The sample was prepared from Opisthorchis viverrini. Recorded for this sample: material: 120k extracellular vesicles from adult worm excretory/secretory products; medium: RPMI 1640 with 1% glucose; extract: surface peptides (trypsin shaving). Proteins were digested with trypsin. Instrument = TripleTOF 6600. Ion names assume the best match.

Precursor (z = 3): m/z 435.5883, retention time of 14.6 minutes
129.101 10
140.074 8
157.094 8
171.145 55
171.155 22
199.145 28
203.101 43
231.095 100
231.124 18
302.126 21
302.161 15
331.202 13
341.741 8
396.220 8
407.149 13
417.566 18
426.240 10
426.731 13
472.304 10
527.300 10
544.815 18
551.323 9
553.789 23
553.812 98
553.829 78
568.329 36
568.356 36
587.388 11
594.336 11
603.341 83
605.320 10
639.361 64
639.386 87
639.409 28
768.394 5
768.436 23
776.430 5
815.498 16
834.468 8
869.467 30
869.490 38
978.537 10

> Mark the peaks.
331.20 = y(3), 587.39 = y(5), 815.50 = y(7), 553.81 = y(9)++, 603.34 = y(10)++, 199.15 = b(2), 129.10 = y(1)-H2O, 544.82 = y(9)-H2O++, 594.34 = y(10)-H2O++, 527.30 = b(9)-H2O++

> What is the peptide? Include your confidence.
- VVYQDIKKPSK - 98%

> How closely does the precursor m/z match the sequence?
Using the theoretical m/z of 435.5906, one obtains an error of -5.3 ppm.

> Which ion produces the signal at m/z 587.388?
What appears at m/z 587.388 is y(5), namely the last 5 residues (KKPSK), charge 1+.

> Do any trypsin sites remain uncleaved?
1 (after K7).